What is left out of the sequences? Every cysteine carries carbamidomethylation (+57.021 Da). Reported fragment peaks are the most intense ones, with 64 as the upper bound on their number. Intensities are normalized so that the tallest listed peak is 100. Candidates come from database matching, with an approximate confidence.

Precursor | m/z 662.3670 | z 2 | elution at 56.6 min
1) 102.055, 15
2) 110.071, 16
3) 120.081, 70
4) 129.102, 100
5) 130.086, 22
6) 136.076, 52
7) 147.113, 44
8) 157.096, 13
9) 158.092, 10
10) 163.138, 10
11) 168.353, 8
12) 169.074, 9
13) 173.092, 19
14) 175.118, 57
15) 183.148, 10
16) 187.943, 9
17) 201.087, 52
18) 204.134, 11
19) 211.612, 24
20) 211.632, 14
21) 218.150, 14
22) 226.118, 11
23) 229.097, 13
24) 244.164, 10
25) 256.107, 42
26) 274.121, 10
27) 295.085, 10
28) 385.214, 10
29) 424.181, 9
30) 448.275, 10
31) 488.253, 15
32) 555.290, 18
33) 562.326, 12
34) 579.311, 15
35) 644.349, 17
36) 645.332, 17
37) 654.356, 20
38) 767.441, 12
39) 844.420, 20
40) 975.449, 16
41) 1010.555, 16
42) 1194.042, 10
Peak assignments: {"y1": 147.113, "y2": 218.150, "y5": 555.290, "y6": 654.356, "y7": 767.441, "y8 2+": 448.275, "y9": 1010.555, "y10 2+": 562.326, "b2": 201.087, "y1-H2O": 129.102, "y1-NH3": 130.086, "a2": 173.092, "imm. E": 102.055, "imm. H": 110.071}
Suggested sequence: AEIDKLVHEAAK
ID confidence: near certain
Molecular formula: C58H98N16O19 | Calculated monoisotopic mass: 1322.7194 Da | Intensity explained: 41% | Bond coverage: 8 of 11 | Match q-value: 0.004 | Neutral mass: 1322.719 Da

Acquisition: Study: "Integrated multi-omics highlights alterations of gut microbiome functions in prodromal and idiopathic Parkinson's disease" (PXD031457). Recorded for this sample: organism: human gut metagenome; material: feces. The proteins were cleaved with trypsin. Note that the instrument was Q Exactive HF.